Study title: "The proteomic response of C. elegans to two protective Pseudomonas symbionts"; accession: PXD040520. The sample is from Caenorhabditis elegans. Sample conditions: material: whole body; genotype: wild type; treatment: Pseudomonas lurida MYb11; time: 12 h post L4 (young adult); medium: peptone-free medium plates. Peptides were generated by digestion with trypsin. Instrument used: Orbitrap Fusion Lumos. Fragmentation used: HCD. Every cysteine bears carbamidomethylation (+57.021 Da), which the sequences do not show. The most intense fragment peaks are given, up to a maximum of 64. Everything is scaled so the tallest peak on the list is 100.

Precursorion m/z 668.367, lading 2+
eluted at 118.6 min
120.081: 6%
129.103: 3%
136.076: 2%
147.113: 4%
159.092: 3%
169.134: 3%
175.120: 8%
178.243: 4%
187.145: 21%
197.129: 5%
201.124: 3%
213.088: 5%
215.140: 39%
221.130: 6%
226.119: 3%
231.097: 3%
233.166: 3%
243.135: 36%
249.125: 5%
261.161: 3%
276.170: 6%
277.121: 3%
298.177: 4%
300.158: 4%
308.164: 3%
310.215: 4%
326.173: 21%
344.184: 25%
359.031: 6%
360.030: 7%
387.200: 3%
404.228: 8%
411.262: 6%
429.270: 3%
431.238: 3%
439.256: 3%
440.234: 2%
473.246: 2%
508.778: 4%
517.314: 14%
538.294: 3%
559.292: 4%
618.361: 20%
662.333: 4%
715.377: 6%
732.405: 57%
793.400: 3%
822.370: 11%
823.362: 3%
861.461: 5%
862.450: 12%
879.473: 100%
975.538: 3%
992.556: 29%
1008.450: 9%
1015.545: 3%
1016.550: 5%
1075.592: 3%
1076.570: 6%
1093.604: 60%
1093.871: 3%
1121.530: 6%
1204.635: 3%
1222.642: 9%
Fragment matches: y1 +R at 175.120, y2 +T at 276.170, y3 +Q at 404.228, y4 +L at 517.314, y5 +T at 618.361, y6 +N at 732.405, y7 +F at 879.473, y8 +L at 992.556, y9 +T at 1093.604, y10 +E at 1222.642, b2 +LE at 243.135, b3 +T at 344.184, y3-17 at 387.200, y6-17 at 715.377, y7-18 at 861.461, y7-17 at 862.450, y7-18^2 at 431.238, y8-17 at 975.538, y9-18 at 1075.592, y9-17 at 1076.570, y10-18 at 1204.635, b3-18 at 326.173, b4-18 at 439.256, a2 at 215.140, ET-18 internal at 213.088, ET internal at 231.097, LF-28 internal at 233.166, LF internal at 261.161, imm. F at 120.081
Candidate peptides:
  LETLFNTLQTR - 99%
Mods: none; Formula: C59H98N16O19; Matched intensity: 75%; Bonds covered: 10 of 10; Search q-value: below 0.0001; From protein: Alpha-actinin, sarcomeric (atn-1, Q23158); Residues: 365-375; Measured neutral mass: 1334.719 Da